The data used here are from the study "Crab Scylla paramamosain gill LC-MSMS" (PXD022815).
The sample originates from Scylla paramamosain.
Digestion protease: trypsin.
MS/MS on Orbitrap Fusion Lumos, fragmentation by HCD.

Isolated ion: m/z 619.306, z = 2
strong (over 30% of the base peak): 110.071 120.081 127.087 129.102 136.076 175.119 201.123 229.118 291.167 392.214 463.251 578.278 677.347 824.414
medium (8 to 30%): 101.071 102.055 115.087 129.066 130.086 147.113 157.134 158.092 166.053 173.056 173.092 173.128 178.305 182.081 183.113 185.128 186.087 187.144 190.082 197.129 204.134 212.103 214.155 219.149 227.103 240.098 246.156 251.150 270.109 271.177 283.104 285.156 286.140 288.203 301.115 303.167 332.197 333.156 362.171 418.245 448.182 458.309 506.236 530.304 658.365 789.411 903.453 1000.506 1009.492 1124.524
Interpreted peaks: y1 +K at 147.113, y2 +G at 204.134, y3 +S at 291.167, y4 +T at 392.214, y5 +A at 463.251, y6 +D at 578.278, y7 +V at 677.347, y8 +F at 824.414, y10 +GQ at 1009.492, y11 +D at 1124.524, b2 +ID at 229.118, b3 +G at 286.140, y1-H2O at 129.102, y1-NH3 at 130.086, a2 at 201.123, internal DGQ at 301.115, internal GQF at 333.156, internal FVD at 362.171, internal DGQF at 448.182, Imm-Q at 101.071, Imm-F at 120.081
Interpretation: IDGQFVDATSGK (0.99)
Modifications: none | Molecular formula: C53H84N14O20 | Bonds covered: 11 of 11 | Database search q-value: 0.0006 | From protein: formyltetrahydrofolate dehydrogenase (O3P69_018098, A0AAW0THQ8) | Position in protein: 477-488 | Stretches of unproven order: none